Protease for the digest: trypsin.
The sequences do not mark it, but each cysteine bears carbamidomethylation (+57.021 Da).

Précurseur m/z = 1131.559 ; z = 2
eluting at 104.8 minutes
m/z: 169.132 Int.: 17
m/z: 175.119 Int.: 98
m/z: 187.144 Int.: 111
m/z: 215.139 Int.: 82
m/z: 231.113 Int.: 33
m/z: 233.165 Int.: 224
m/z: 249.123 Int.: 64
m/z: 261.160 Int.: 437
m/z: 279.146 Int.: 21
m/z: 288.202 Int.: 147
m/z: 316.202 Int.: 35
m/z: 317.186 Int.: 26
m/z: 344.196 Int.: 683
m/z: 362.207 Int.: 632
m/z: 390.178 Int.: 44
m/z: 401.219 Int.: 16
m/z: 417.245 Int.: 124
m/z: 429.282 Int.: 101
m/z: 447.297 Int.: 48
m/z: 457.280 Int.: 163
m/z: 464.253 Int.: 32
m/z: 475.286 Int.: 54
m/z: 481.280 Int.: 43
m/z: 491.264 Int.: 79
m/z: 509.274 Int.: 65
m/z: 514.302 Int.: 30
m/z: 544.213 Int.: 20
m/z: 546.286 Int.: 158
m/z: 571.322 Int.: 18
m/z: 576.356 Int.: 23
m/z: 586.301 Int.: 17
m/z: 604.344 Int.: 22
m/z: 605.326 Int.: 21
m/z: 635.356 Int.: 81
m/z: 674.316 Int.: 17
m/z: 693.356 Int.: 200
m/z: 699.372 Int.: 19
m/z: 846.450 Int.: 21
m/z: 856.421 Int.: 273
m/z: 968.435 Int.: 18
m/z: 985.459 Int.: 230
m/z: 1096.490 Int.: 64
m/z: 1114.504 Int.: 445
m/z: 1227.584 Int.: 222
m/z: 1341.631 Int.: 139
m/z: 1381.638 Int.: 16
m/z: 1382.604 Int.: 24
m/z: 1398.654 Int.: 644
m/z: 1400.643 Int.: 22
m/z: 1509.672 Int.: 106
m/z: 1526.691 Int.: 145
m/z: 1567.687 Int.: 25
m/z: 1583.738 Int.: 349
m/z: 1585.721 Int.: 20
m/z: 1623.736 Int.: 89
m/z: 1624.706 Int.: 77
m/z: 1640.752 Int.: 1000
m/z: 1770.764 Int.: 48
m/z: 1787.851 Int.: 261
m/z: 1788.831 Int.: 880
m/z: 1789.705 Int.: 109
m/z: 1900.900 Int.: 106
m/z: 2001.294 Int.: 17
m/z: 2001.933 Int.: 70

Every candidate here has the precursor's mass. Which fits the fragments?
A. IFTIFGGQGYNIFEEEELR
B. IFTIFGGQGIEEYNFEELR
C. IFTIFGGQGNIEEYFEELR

Option C. Number of matched b and y ions: 15 for A, 16 for B and 19 for C.

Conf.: very high, 99%
Assigned peaks:
1640.75  y14
344.20  b3-H2O
1398.65  y11
362.21  b3
1114.50  y8
261.16  b2
1583.74  y13
856.42  y6
985.46  y7
233.17  a2
1227.58  y9
693.36  y5
457.28  b4-H2O
546.29  y4
288.20  y2
1526.69  y12
1341.63  y10
417.25  y3
187.14  int TI-CO
1900.90  y16
1509.67  y12-NH3
175.12  y1
1623.74  y14-NH3
215.14  int TI
2001.93  y17
509.27  int FTIF
1096.49  y8-H2O
249.12  int FT
475.29  b4
447.30  a4
390.18  int FGGQ
231.11  int FT-H2O
604.34  b5-H2O
846.45  b8-H2O
968.44  y7-NH3
1381.64  y11-NH3